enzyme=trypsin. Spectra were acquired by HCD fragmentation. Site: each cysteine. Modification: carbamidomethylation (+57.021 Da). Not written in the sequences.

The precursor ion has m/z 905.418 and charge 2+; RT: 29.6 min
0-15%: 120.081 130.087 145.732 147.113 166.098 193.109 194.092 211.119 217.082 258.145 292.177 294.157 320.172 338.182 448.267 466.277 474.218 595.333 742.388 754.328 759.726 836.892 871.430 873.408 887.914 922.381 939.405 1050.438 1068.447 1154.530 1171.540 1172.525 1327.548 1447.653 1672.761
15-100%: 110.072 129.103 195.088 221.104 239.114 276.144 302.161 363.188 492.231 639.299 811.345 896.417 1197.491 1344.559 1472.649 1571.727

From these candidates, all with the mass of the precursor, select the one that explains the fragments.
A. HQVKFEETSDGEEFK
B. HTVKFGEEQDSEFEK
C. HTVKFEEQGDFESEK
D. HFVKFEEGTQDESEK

Candidate C.

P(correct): 99%
Fragment matches: 239.114 -> b2, 110.072 -> H immonium, 363.188 -> y3, 639.299 -> y5, 129.103 -> y1-H2O, 896.417 -> parent-H2O++, 1344.559 -> y11, 1472.649 -> y12, 1571.727 -> y13, 1197.491 -> y10, 811.345 -> y7, 492.231 -> y4, 221.104 -> b2-H2O, 1068.447 -> y9, 320.172 -> b3-H2O, 147.113 -> y1, 466.277 -> b4, 338.182 -> b3, 1171.540 -> b10, 939.405 -> y8, 448.267 -> b4-H2O, 742.388 -> b6, 258.145 -> y2-H2O, 211.119 -> a2, 130.087 -> y1-NH3, 871.430 -> b7, 595.333 -> b5-H2O, 217.082 -> internal ES, 120.081 -> F immonium, 922.381 -> y8-NH3, 1447.653 -> b12, 1050.438 -> y9-H2O, 1672.761 -> y14, 754.328 -> y6, 836.892 -> y14++, 474.218 -> y4-H2O